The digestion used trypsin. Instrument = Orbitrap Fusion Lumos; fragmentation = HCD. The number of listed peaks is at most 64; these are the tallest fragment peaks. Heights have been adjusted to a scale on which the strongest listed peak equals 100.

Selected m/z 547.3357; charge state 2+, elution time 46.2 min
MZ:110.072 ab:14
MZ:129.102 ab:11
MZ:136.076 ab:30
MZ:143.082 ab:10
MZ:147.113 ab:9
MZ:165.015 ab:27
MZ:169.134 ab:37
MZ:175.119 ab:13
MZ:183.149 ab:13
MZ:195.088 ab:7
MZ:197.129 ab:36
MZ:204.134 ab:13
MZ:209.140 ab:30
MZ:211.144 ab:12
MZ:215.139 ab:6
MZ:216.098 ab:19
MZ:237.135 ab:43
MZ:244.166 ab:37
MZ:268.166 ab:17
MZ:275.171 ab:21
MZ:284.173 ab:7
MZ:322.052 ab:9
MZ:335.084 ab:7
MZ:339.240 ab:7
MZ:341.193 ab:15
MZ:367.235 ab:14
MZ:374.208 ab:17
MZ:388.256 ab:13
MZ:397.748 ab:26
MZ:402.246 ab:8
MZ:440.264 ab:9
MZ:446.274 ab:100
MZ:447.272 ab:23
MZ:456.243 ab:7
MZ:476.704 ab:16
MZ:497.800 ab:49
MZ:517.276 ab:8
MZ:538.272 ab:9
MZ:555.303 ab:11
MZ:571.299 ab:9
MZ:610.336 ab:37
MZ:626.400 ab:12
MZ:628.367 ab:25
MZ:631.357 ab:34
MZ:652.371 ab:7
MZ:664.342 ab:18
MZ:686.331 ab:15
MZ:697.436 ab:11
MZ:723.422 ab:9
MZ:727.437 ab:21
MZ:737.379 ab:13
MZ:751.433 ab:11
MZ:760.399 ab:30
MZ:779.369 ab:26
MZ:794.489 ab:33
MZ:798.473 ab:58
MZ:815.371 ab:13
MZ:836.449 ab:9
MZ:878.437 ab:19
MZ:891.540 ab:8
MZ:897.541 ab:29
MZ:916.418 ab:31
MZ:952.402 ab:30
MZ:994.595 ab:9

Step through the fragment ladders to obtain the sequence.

The precursor has m/z 547.3357 and charge 2+, which gives a neutral mass of 1092.657 Da.

Take water plus a proton (19.018) as the start and read the y series from the C-terminus:
y1 147.113: +128.095 = K
y2 244.166: +97.053 = P
y(n) 628.367: +384.201 = an unassigned stretch
y(n) 727.437: +99.070 = V
y(n) 798.473: +71.036 = A
y(n) 897.541: +99.068 = V
y(n) 994.595: +97.054 = P
Subtract the last y ion from the whole peptide (MH+): 99.07 = V

b ladder, starting at 1.007 for a proton, read from the N-terminus:
b2 197.129: +196.122 = tentatively P + V, order unknown
b4 367.235: +170.106 = tentatively A + V, or G + L/I, order unknown
b(n) 751.433: +384.198 = an unassigned stretch
From the end of the b ladder to the whole peptide (MH+, less water): 324.22 = an unassigned stretch

From b 751.433, y 628.367 and the neutral mass: 285.13 = tentatively E + R, or V + W, order unknown
From b 751.433, y 244.166 and the neutral mass: 99.07 = V

That gives VPVAV<gap 285.13>VPK; these steps do not settle the rest.

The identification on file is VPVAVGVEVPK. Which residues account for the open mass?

Gap 285.13 -> GVE (285.132)
Whole peptide: calculated 1092.654 Da, measured 1092.657.

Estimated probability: 0.99
Annotation: 147.113 -> y1; 244.166 -> y2; 628.367 -> y6; 727.437 -> y7; 798.473 -> y8; 897.541 -> y9; 994.595 -> y10; 497.800 -> y10²⁺; 197.129 -> b2; 367.235 -> b4; 751.433 -> b8; 129.102 -> y1-H2O; 440.264 -> y9-H2O²⁺; 169.134 -> a2; 339.240 -> a4; 268.166 -> internal PVA
Probable second peptide in the scan: HVPIYITEDMVGHK (3+, m/z 546.95): 237.135 -> b2; 284.173 -> y2; 341.193 -> y3; 447.272 -> b4; 571.299 -> y5; 610.336 -> b5; 686.331 -> y6; 723.422 -> b6; 815.371 -> y7; 916.418 -> y8